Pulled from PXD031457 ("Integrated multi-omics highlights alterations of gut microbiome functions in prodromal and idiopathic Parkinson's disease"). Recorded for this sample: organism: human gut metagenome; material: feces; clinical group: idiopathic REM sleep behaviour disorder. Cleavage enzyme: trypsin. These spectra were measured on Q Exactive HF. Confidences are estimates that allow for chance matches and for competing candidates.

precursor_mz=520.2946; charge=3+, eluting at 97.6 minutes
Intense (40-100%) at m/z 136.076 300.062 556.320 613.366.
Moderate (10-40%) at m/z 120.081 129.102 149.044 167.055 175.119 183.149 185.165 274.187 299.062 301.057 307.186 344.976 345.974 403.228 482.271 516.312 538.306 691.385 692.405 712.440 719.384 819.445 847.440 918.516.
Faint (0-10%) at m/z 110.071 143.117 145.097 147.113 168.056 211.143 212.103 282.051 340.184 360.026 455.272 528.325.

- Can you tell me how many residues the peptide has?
  The peptide has 14 residues.

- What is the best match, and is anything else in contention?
  RIGGATYQVPIEVR
Match probability: 99%
Also possible: none in contention

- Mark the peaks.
  y5	613.366
imm Y	136.076
b6	556.320
y2	274.187
b8	847.440
internal-PI-CO	183.149
y5++	307.186
b6-H2O	538.306
y1	175.119
b7	719.384
a8	819.445
y4	516.312
y6	712.440
a7	691.385
y3	403.228
internal-PIE	340.184
internal-PI	211.143
b5	455.272
a6	528.325